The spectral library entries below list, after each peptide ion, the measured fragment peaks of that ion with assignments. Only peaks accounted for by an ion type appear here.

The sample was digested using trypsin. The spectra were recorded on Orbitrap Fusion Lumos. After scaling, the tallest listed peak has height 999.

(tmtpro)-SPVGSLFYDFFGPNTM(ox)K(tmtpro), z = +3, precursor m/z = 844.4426
120.080 782 imm F
136.075 199 imm Y
212.102 130 PN internal
279.096 90 YD internal
305.214 104 intact tag
313.150 116 PNT internal
392.245 630 b1
398.221 124 y4-H2O^2
426.164 460 FYD internal
446.747 317 y5-H2O^2
447.239 265 y5-NH3^2
451.319 966 y1
455.751 805 y5^2
475.749 359 y6-NH3^2
484.262 258 y6^2
534.357 387 y2-CH4SO
560.372 115 a3
588.366 567 b3
598.353 410 y2
635.404 265 y3-CH4SO
645.388 439 b4
699.399 391 y3
714.407 707 b5-H2O
732.418 999 b5
749.446 152 y4-CH4SO
796.422 98 y4-NH3
813.441 144 y4
827.494 276 b6-H2O
846.503 958 y5-CH4SO
903.515 569 y6-CH4SO
910.495 426 y5
964.574 125 a7
967.519 505 y6
992.569 440 b7
1050.585 166 y7-CH4SO
1114.586 84 y7
1270.657 571 b9
1417.737 192 b10
Certainty: 99%

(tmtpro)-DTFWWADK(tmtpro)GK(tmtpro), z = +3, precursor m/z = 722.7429
305.214 473 intact tag
420.240 981 b1
435.201 56 TFW internal
451.320 364 y1
470.825 669 y3^2
493.293 103 a2
508.341 847 y2
521.289 509 b2
528.337 245 y4^2
563.856 289 y5^2
619.371 57 ADK(tmtpro) internal
640.361 290 a3
650.343 105 b3-H2O
656.897 312 y6^2
668.357 999 b3
749.938 241 y7^2
826.439 430 a4
829.942 121 b8^2
854.434 914 b4
873.996 199 y9^2
874.494 318 y9^2 M+1
940.641 291 y3
1040.512 315 b5
1111.547 250 b6
1126.708 428 y5
1226.579 678 b7
1312.784 253 y6
Certainty: 99%

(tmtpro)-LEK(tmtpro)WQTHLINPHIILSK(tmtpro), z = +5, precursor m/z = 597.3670
110.071 354 imm H
159.091 72 imm W
305.213 59 intact tag
348.202 21 PHI internal
352.197 14 THL internal
418.298 48 b1
451.320 212 y1
490.325 246 b3^2
511.300 259 b7^3
511.634 309 b7^3 M+1
538.351 613 y2
548.994 221 b8^3
549.329 318 b8^3 M+1
624.703 670 b10^3
625.037 999 b10^3 M+1
651.435 534 y3
697.917 261 b6^2
702.741 60 b12^3
764.519 392 y4
766.446 100 b7^2
766.947 138 b7^2 M+1
822.988 51 b8^2
823.490 73 b8^2 M+1
877.605 53 y5
879.527 42 b9^2
880.034 56 b9^2 M+1
936.551 97 b10^2
937.053 143 b10^2 M+1
1014.660 11 y6
Certainty: 99%

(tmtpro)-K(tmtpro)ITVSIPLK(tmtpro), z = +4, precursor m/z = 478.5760
183.149 187 IP-CO internal
211.144 44 IP internal
305.215 57 intact tag
331.232 315 y3^2
369.262 200 b1^2
425.804 300 b2^2
451.320 815 y1
467.323 140 b3-H2O^2
476.328 554 b3^2
525.862 364 b4^2
560.373 734 b5-H2O^2
564.404 500 y2
569.378 999 b5^2
616.915 110 b6-H2O^2
625.919 110 b6^2
661.457 437 y3
Certainty: 99%

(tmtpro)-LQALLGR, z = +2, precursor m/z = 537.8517
158.092 140 y1-NH3
175.119 375 y1
215.113 169 y2-NH3
232.140 123 y2
305.214 113 intact tag
313.186 135 QAL internal
328.197 179 y3-NH3
345.224 113 y3
390.304 107 a1
418.298 304 b1
426.271 46 QALL internal
441.281 64 y4-NH3
458.309 92 y4
528.846 60 prec-H2O^2
529.344 210 y5
546.357 375 b2
589.399 71 a3
617.394 999 b3
640.377 69 y6-NH3
657.402 249 y6
702.483 97 a4
730.478 738 b4
843.562 178 b5
Certainty: 99%